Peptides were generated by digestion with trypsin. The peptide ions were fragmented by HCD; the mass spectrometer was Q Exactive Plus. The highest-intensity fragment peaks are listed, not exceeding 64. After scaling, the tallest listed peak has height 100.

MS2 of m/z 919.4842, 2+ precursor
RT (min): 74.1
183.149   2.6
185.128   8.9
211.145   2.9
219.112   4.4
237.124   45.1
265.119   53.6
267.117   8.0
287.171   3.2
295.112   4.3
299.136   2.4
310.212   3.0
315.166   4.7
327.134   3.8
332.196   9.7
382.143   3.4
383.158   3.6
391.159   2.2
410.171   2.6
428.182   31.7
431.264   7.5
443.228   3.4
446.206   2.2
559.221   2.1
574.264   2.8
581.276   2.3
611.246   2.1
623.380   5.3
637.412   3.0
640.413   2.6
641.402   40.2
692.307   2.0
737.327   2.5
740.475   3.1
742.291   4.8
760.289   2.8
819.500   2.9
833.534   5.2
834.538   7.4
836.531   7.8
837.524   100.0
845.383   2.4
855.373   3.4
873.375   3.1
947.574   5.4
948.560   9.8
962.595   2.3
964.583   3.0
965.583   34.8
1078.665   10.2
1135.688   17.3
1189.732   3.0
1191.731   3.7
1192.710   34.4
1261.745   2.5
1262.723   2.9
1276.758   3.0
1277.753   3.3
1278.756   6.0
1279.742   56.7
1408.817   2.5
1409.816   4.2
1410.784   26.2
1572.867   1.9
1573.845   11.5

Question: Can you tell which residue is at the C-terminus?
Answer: R = arginine.

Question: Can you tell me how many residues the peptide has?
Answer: The peptide is 16 residues long.

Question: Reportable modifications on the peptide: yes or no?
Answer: Yes, list a heavy SILAC label on R16.

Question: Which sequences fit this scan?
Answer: TYYMSGGLQPVPIVFR(+10)
Match confidence: very high
Could also be: none

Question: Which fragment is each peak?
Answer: int(PI-28) 183.149, y1 185.128, int(PI) 211.145, a2 237.124, b2 265.119, int(YM-28) 267.117, int(YM) 295.112, int(VPI) 310.212, y2-17 315.166, int(YY) 327.134, y2 332.196, int(YMS) 382.143, b3-18 410.171, b3 428.182, y3 431.264, b4 559.221, y5 641.402, y6 740.475, b7-18 742.291, y7 837.524, a8 845.383, b8-18 855.373, b8 873.375, y8-17 948.560, y8 965.583, y9 1078.665, y10 1135.688, y11 1192.710, y12-17 1262.723, y12 1279.742, y13 1410.784, y14 1573.845

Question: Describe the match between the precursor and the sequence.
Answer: The calculated m/z is 919.4809, so the error is +3.6 ppm.

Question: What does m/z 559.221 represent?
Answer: The annotation at m/z 559.221 is b4, which stands for the first 4 residues (TYYM), charge 1+.

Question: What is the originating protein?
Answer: Pyruvate dehydrogenase E1 component subunit beta, mitochondrial (PDHB, P11177), residues 130 to 145.